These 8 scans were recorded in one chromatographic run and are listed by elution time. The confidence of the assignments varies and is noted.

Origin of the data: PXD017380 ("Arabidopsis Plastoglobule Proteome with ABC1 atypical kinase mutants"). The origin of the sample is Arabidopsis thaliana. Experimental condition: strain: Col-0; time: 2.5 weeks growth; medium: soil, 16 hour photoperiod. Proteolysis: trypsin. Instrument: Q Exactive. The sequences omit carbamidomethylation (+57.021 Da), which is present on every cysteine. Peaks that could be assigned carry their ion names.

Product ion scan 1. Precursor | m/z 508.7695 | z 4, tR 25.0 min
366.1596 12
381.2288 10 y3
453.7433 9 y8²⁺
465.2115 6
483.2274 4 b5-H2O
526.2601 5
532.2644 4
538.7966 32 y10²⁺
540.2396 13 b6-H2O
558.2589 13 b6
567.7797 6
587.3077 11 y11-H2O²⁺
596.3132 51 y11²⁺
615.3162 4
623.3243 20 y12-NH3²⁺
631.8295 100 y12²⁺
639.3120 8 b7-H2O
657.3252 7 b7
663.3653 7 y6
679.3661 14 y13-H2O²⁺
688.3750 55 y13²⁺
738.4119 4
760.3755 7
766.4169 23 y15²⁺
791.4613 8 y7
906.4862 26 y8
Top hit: EGQSVGVIADGIDKN(-nh3)GKPHK
ID confidence: 70%

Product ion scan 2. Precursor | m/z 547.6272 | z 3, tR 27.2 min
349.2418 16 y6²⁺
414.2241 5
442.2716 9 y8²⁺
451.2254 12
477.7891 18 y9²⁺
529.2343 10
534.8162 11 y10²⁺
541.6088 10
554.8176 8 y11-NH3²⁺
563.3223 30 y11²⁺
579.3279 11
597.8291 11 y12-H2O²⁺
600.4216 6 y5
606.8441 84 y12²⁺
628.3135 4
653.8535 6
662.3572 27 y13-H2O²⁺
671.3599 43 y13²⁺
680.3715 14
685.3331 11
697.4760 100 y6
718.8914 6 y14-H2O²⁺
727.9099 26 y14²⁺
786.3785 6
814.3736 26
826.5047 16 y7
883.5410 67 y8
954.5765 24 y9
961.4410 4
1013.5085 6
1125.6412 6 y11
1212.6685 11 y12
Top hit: GELESGNAGEPAKLIR
ID confidence: 99%

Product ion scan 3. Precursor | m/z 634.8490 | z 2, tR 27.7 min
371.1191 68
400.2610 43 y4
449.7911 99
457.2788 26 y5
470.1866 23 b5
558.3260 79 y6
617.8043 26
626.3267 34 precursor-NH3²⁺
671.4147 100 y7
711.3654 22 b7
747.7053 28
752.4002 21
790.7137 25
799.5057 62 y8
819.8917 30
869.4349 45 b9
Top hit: PGDEAKITGPVGK
ID confidence: 90%

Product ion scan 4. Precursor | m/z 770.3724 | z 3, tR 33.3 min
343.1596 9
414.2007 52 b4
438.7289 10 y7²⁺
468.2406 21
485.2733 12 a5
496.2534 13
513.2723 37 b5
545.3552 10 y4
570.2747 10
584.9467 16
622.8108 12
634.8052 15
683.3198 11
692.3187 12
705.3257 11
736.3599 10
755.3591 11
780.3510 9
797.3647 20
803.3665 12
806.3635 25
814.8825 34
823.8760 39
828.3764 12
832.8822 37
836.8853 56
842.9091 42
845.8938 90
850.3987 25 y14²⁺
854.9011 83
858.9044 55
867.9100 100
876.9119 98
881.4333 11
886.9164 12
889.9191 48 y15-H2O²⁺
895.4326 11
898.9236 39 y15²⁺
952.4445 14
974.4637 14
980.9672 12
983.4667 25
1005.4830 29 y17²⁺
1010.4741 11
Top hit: ADLNVPLDDNQTITDDTRIR with an aluminium ion in place of three protons (+23.958 Da); the site is not settled
ID confidence: 40%

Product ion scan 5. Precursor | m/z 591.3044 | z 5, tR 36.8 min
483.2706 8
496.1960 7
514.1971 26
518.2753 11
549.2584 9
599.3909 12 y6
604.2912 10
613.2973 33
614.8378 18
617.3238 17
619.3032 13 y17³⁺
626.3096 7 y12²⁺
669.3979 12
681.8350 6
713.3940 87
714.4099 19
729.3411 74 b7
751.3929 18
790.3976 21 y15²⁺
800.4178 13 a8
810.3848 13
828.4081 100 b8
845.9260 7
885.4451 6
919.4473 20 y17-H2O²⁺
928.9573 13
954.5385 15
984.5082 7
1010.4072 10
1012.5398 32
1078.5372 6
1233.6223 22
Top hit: SKPETGEVIGVFESLQPSDTDLGAKVPK and an aluminium ion in place of three protons (+23.958 Da), position not fixed by the fragments
ID confidence: 40%

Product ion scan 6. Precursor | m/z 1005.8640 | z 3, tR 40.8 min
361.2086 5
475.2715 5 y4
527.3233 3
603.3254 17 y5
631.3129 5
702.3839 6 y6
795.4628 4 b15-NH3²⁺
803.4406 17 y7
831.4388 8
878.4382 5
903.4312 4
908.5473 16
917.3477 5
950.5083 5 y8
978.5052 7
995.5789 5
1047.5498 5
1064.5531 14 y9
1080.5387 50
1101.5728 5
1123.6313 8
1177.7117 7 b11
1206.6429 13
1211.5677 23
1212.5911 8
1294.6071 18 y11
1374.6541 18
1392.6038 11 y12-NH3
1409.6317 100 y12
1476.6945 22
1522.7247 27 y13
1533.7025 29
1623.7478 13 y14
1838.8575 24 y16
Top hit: GIVPLIKVDEISQTIDS(fo)DNFTVQNSVR
ID confidence: 40%

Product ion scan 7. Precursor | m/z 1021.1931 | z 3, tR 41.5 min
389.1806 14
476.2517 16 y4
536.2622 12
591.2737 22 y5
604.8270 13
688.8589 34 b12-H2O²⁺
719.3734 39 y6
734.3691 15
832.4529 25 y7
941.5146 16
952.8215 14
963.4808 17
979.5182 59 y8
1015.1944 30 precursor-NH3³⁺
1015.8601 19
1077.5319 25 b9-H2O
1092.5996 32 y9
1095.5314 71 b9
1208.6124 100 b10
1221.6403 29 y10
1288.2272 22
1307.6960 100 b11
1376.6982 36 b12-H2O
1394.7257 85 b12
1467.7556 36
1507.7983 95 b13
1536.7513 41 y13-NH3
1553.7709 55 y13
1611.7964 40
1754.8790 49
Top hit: VMFERFPSTLVSLSNMEIFIKDNNTK isolated at M+1
ID confidence: 90%

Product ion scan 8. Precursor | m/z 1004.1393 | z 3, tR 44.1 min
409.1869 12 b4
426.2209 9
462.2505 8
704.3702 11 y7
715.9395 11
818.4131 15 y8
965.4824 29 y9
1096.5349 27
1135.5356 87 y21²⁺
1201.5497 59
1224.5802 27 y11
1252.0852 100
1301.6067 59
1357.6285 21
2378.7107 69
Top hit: GFGFVTMGSIEEAKEAMQMFNSSQIGGR isolated at M+1
ID confidence: 90%